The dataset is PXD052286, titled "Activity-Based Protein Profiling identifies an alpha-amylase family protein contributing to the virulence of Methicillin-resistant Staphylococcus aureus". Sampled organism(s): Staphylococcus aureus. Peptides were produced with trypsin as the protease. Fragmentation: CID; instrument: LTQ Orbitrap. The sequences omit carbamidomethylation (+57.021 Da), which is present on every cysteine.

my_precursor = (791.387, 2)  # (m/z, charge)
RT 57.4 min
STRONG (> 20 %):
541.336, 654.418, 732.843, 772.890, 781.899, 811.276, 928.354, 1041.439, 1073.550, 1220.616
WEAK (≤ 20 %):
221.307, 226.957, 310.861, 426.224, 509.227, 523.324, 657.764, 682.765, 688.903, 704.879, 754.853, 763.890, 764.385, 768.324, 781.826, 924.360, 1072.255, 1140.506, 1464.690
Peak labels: 509.227 y4, 768.324 y6, 928.354 y7, 1041.439 y8, 1140.506 y9, 541.336 b6, 654.418 b7, 1073.550 b10, 1220.616 b11, 1464.690 b13, 523.324 b6-H2O
Sequence: VASALVICQMFDEV
P(correct): 99%
Close rivals: none close
Modifications: only the fixed ones
Chemical formula: C69H112N16O22S2
Intensity explained: 54%
Cleavages seen: 7 of 13
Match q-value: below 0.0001
Precursor neutral mass: 1580.759 Da
Residues the ladder does not order: V1-L5, Q9-M10, D12-E13